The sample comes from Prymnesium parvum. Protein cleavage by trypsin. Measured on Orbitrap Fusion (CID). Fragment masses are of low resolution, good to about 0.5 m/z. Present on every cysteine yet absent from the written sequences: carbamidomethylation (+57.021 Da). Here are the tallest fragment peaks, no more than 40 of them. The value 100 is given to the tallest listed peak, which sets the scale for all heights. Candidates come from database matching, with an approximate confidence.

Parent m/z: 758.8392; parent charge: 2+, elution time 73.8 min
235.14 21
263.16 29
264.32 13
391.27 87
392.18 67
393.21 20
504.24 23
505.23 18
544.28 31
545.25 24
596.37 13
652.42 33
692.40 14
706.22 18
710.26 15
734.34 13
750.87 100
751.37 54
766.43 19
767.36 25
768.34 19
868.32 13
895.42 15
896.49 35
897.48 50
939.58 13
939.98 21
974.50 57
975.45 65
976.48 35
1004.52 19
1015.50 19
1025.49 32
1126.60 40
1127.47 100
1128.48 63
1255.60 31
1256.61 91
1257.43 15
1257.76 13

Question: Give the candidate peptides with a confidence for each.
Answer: VYETEEDFISER
Chance of being right: 0.99

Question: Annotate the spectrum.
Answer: 235.14 (a2), 263.16 (b2), 391.27 (y3), 504.24 (y4), 751.37 (b6), 766.43 (y6), 895.42 (y7), 1126.60 (b9)

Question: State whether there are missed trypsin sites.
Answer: Count: 0.

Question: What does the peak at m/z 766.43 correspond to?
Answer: What appears at m/z 766.43 is y6, namely the last 6 residues (DFISER), charge 1+.

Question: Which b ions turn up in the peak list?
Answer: b2, b6 and b9.